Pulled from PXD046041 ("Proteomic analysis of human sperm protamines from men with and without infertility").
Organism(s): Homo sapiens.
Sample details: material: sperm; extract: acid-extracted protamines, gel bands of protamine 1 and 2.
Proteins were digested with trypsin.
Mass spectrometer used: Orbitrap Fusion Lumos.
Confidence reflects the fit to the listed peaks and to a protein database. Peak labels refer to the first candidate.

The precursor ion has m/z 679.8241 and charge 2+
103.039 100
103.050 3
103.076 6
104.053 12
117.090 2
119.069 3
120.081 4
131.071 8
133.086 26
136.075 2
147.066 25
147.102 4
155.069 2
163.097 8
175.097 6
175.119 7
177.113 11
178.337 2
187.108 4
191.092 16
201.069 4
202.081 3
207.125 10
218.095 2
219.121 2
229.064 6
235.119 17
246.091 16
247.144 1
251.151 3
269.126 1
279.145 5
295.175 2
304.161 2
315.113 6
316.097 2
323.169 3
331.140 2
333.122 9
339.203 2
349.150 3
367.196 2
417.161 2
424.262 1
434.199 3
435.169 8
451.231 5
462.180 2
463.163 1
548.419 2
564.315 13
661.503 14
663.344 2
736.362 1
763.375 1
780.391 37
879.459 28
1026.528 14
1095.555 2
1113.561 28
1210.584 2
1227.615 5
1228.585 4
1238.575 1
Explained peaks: 175.119: y1 +R, 304.161: y2 +E, 451.231: y3 +F, 564.315: y4 +I, 780.391: y6 +TD, 879.459: y7 +V, 1026.528: y8 +F, 1113.561: y9 +S, 246.091: b2 +MN, 333.122: b3 +S, 434.199: y3-NH3, 1095.555: y9-H2O, 1210.584: y10-NH3, 229.064: b2-NH3, 315.113: b3-H2O, 316.097: b3-NH3, 462.180: b4-H2O, 463.163: b4-NH3, 218.095: a2, 331.140: internal-NSF-H2O, 349.150: internal-NSF, 104.053: imm. M, 120.081: imm. F
What it could be:
#1 MNSFVTDIFER, probability 99%
Monoisotopic mass: 1357.6336 Da; Error: +0.0 ppm; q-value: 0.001; Protein match: Histone H2B type 1-A (H2BC1, Q96A08); Observed mass: 1357.634 Da